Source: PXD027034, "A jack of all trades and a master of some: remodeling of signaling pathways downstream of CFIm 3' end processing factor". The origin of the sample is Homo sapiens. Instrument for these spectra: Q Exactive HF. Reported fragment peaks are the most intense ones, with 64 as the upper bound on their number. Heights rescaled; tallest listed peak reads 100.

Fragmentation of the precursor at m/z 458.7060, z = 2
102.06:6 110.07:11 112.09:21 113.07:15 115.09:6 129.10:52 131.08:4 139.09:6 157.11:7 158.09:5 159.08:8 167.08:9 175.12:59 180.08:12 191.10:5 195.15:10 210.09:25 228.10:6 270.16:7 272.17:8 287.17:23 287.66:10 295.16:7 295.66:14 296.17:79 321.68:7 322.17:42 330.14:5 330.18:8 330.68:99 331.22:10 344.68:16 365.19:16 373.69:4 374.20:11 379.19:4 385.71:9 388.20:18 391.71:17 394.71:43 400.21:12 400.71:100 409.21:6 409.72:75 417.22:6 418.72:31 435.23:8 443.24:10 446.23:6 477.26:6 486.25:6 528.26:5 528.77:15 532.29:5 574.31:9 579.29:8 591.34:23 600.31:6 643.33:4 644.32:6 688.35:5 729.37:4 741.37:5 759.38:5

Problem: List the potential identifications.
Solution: AFAES(ph)RR
Match confidence: 0.99

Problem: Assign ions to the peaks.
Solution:
102.06 imm. E
112.09 imm. R-NH3
157.11 y1-H2O
158.09 y1-NH3
175.12 y1
331.22 y2
374.20 y6-H3PO4 2+
409.72 p-H3PO4 2+
600.31 y5-H3PO4
644.32 b6-H3PO4

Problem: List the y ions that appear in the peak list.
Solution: y1 and y2.

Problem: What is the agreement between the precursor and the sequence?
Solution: The m/z should be 458.7055 in theory, so the error is +1.2 ppm.

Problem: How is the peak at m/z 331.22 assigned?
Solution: You are looking at y2 at m/z 331.22, which corresponds to the last 2 residues (RR), charge 1+.